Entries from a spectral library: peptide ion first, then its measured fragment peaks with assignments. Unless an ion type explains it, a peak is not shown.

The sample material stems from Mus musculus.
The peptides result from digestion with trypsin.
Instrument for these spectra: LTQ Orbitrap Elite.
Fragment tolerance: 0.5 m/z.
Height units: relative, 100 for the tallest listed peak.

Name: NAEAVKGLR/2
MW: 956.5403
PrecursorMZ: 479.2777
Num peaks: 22
169.22 12 b2-NH3
175.09 10 y1
186.06 31 b2
297.19 8 b3-H2O
315.16 38 b3
322.31 12 y6^2
345.30 68 y3
368.22 8 b4-H2O
369.23 16 b4-NH3
377.91 54 y7-H2O^2
386.26 31 b4
386.99 95 y7^2
422.50 73 y8^2
456.47 7 y4-NH3
467.25 17 b5-H2O
473.44 49 y4
572.52 52 y5
573.66 15 y5+i
643.54 100 y6
644.55 27 y6+i
772.57 55 y7
773.56 22 y7+i
Est. probability: 99%

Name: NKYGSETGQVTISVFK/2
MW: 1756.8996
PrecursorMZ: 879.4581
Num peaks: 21
294.09 21 y2
406.14 35 b3
480.27 45 y4
694.40 38 y6
780.31 24 b7
793.41 33 y7
822.81 82 y15^2
870.71 69 prec-H2O^2
978.62 52 y9
979.64 26 y9+i
1061.62 25 y10-H2O
1064.45 25 b10
1079.61 63 y10
1080.71 35 y10+i
1278.62 25 b12
1295.70 21 y12
1352.75 100 y13
1353.78 53 y13+i
1464.78 28 b14
1515.82 93 y14
1516.82 67 y14+i
Est. probability: 99%